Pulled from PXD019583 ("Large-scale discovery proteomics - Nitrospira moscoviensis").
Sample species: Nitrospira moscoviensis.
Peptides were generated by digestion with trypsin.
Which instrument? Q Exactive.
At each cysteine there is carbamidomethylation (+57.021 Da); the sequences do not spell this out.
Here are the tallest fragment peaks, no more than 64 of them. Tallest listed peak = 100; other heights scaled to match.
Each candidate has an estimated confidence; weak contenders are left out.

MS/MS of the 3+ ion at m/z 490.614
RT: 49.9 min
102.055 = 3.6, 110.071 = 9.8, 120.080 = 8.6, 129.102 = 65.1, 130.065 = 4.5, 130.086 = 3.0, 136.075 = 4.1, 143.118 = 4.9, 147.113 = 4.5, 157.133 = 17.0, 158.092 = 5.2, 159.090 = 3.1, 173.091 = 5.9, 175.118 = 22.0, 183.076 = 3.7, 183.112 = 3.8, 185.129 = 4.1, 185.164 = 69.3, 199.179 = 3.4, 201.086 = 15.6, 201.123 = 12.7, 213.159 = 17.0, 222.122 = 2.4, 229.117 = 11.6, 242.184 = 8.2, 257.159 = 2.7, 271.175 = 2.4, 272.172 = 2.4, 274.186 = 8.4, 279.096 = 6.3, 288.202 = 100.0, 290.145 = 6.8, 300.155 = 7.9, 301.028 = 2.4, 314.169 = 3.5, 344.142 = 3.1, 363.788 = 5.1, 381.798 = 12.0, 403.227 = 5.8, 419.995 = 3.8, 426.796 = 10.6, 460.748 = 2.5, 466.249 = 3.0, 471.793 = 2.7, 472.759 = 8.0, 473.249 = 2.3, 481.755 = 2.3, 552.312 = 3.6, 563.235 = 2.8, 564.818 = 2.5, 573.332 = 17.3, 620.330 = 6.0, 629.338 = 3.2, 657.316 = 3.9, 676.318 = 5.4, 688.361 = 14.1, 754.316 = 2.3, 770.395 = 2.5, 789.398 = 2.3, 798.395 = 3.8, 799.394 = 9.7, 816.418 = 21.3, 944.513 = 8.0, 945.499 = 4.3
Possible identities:
* LVEALKQDGIDIR, probability 99%
Chemical formula: C64H112N18O21 | Calculated mass: 1468.8249 Da | Matched intensity: 65% | Bonds covered: 9 of 12 | Order taken from the database: L1-V2, A4-L5, G9-I10
Peak annotations: imm(E) at 102.055 | internal AL-CO at 157.133 | y1-NH3 at 158.092 | internal EA-CO at 173.091 | y1 at 175.118 | internal EA-H2O at 183.076 | internal AL at 185.129 | a2 at 185.164 | internal EA at 201.086 | internal VE-CO at 201.123 | b2 at 213.159 | internal VE at 229.117 | internal LK at 242.184 | internal KQ at 257.159 | y2-NH3 at 271.175 | y2 at 288.202 | internal VEA at 300.155 | internal EAL at 314.169 | y3 at 403.227 | y8++ at 472.759 | y10++ at 564.818 | y5 at 573.332 | y11-H2O++ at 620.330 | y11++ at 629.338 | y6 at 688.361 | y7-NH3 at 799.394 | y7 at 816.418 | y8 at 944.513